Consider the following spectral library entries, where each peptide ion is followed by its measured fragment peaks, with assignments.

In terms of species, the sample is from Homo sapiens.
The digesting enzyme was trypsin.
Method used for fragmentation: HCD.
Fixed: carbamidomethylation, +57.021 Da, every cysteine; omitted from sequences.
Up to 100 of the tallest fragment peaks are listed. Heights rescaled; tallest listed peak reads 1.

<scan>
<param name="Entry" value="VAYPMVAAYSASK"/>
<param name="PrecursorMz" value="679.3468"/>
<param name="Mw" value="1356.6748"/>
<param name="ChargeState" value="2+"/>
<mz_values>104.0535 119.0496 129.1026 130.0866 136.0760 143.1182 147.1131 153.1024 171.1131 201.1059 203.1216 207.1130 216.1345 229.1009 233.1288 234.1460 261.1238 261.1599 268.1657 283.1400 289.1549 300.1748 305.1823 328.1693 334.1766 392.1649 392.2155 399.2065 446.2043 463.2438 470.2431 491.2327 512.7610 539.2657 555.2780 562.2708 594.2925 605.3129 610.3031 626.3151 633.3063 697.3522 720.3402 796.4207 927.4611 1006.5051 1024.5140 1187.5760 1258.6154</mz_values>
<intensity_values>0.019 0.028 0.027 0.014 1.000 0.110 0.028 0.101 0.220 0.183 0.018 0.015 0.013 0.230 0.047 0.046 0.043 0.010 0.010 0.011 0.092 0.011 0.026 0.109 0.046 0.023 0.068 0.047 0.011 0.014 0.033 0.017 0.289 0.016 0.072 0.015 0.096 0.013 0.019 0.097 0.028 0.231 0.013 0.225 0.128 0.014 0.350 0.027 0.011</intensity_values>
<annotation>"imm M" "" "y1-18" "y1-17" "imm Y" "a2" "y1" "b2-18" "b2" "int(PM-28)" "" "" "y2-18" "int(PM)" "int(YP-28)" "y2" "int(YP)" "" "" "" "" "" "y3" "int(PMV)" "b3" "int(YPM)" "y4" "int(PMVA)" "" "" "int(PMVAA)" "int(YPMV)" "y10^2+" "" "y5" "b5" "y11^2+" "" "" "y6" "int(PMVAAY)" "y7" "" "y8" "y9" "y10-18" "y10" "y11" "y12"</annotation>
</scan>
Assignment confidence: confident

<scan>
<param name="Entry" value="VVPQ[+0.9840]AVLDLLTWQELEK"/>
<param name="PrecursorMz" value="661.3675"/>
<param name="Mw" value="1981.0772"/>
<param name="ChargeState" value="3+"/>
<mz_values>129.1024 130.0655 130.0864 132.0810 143.1181 147.1129 159.0918 170.0601 171.1143 171.1493 187.0868 199.1080 199.1443 215.1393 226.1189 227.1027 229.1186 240.1344 258.1088 258.1450 260.1393 276.1555 288.1344 297.1556 297.2899 298.1412 303.1775 315.1414 328.1867 342.2020 369.2131 369.7059 371.1913 389.2397 396.2232 397.2082 399.2251 399.6882 408.2008 416.1942 416.7136 426.2486 444.1887 466.2294 467.2359 476.2802 476.7725 482.2979 496.2775 500.2818 509.3109 510.2954 512.3091 514.7739 518.2828 545.2354 560.8076 571.3172 579.3143 580.3096 583.3152 588.9910 589.3192 594.3677 595.3462 606.3261 607.3091 624.3362 625.3195 628.3306 629.3173 646.3412 658.3199 687.3839 698.3636 710.4104 720.3943 737.4208 738.4053 770.4395 770.9252 822.4682 823.4627 832.4202 837.4739 851.4891 883.4741 892.4813 915.4583 916.4531 933.4678 936.5462 937.5301 952.5367 1028.5416 1046.5518 1159.6349 1256.6505 1274.6644 1387.7515</mz_values>
<intensity_values>0.089 0.036 0.113 0.067 0.033 0.191 0.317 0.047 0.037 1.000 0.051 0.140 0.449 0.077 0.082 0.255 0.064 0.045 0.054 0.155 0.119 0.177 0.155 0.077 0.045 0.302 0.042 0.053 0.038 0.048 0.126 0.037 0.045 0.180 0.080 0.278 0.043 0.036 0.054 0.034 0.093 0.059 0.043 0.066 0.140 0.037 0.152 0.064 0.058 0.073 0.041 0.148 0.047 0.050 0.304 0.047 0.041 0.067 0.107 0.037 0.042 0.074 0.488 0.037 0.107 0.038 0.223 0.160 0.640 0.109 0.232 0.527 0.040 0.052 0.036 0.068 0.093 0.100 0.464 0.034 0.041 0.033 0.141 0.715 0.059 0.169 0.067 0.098 0.036 0.038 0.934 0.111 0.047 0.054 0.084 0.173 0.046 0.034 0.063 0.062</intensity_values>
<annotation>"y1-18" "" "y1-17" "" "int(AV-28)" "y1" "imm W" "" "int(AV)" "a2" "" "int(PQ[+0.9840]-28)" "b2" "int(LT)" "" "int(PQ[+0.9840])" "int(LD)" "" "int(QE)" "y2-18" "int(TW-28)" "y2" "int(TW)" "" "" "int(PQ[+0.9840]A)" "" "" "int(VLD)" "int(LDL)" "" "" "int(QEL)" "y3" "" "int(VPQ[+0.9840]A)" "int(AVLD)" "" "y6-17^2+" "int(TWQ)" "y6^2+" "" "int(WQE)" "" "y7^2+" "" "" "" "b5" "" "" "int(PQ[+0.9840]AVL)" "" "y8-18^2+" "y4" "int(TWQE)" "" "y9-18^2+" "" "" "" "" "" "" "b6" "" "" "" "int(PQ[+0.9840]AVLD)" "y5-18" "y5-17" "y5" "" "" "" "" "" "" "" "" "" "" "b8" "y6" "" "" "y15-18^2+" "y15^2+" "y7-18" "" "y7" "b9" "" "" "y8-18" "y8" "y9" "y10-18" "y10" "y11"</annotation>
</scan>
Assignment confidence: confident

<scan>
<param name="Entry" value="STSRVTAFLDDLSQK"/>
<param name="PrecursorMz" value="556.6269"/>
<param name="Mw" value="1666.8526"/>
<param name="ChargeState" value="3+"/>
<mz_values>101.0715 102.0556 116.0710 120.0813 129.0663 129.1026 130.0866 136.0763 141.1024 143.0819 147.1131 157.1342 161.0926 169.0975 171.1495 173.1289 183.1130 183.1492 185.1649 189.0866 191.1186 197.1285 199.0719 199.1444 201.1238 211.1446 215.1397 216.0984 218.1499 219.1126 221.1289 225.1246 229.1188 231.0620 233.1655 234.1455 240.1341 243.1338 257.1613 258.1451 261.1593 275.1728 275.2069 276.1722 309.1577 310.0737 310.1772 314.1712 324.2282 325.1750 332.7061 343.1852 344.1481 345.6242 347.2284 354.1664 362.2042 372.1801 388.2198 411.2598 411.7284 413.1681 422.2784 431.1718 432.2219 446.2601 475.2887 531.2873 533.3080 551.3210 572.3064 588.3157 590.3160 605.1525 607.3488 614.3301 616.3442 632.3418 657.8632 659.3502 664.4032 675.3798 685.3715 688.3081 703.3738 705.3420 718.2379 740.3921 740.8972 765.2698 775.4375 793.4475 798.3983 807.4016 818.4268 822.4465 833.4343 850.4430 965.5001 966.4880</mz_values>
<intensity_values>0.044 0.130 0.087 1.000 0.036 0.500 0.162 0.108 0.066 0.080 0.287 0.047 0.082 0.063 0.121 0.041 0.041 0.079 0.039 0.087 0.055 0.066 0.040 0.044 0.236 0.171 0.079 0.091 0.034 0.040 0.060 0.047 0.126 0.021 0.131 0.091 0.038 0.079 0.080 0.119 0.046 0.075 0.084 0.118 0.035 0.070 0.075 0.021 0.071 0.034 0.064 0.040 0.098 0.036 0.122 0.049 0.236 0.021 0.073 0.045 0.109 0.037 0.112 0.040 0.060 0.035 0.178 0.021 0.051 0.134 0.055 0.032 0.187 0.084 0.088 0.046 0.040 0.091 0.022 0.088 0.174 0.153 0.036 0.033 0.458 0.655 0.152 0.079 0.089 0.033 0.049 0.114 0.034 0.038 0.274 0.172 0.038 0.515 0.047 0.044</intensity_values>
<annotation>"imm Q" "" "" "imm F" "" "y1-18" "y1-17" "" "" "" "y1" "" "a2" "" "" "int(VT-28)" "int(VT-18)" "" "" "b2" "int(AF-28)" "" "" "" "int(VT)" "" "" "int(SQ)" "" "int(AF)" "" "" "int(LD)" "int(DD)" "int(FL-28)" "" "" "" "y2-18" "y2-17" "int(FL)" "y2" "" "" "" "" "" "" "" "" "" "b7-18^2+" "int(LDD)" "" "" "" "y3" "" "" "" "" "" "" "" "b4" "" "y4" "b5" "" "" "y5-18" "" "y5" "" "" "b6-18" "" "b6" "" "" "" "a7" "" "" "b7" "y6" "" "y13^2+" "y13^2+ isotope" "" "" "" "" "" "y7" "a8" "" "b8" "y8" ""</annotation>
</scan>
Assignment confidence: confident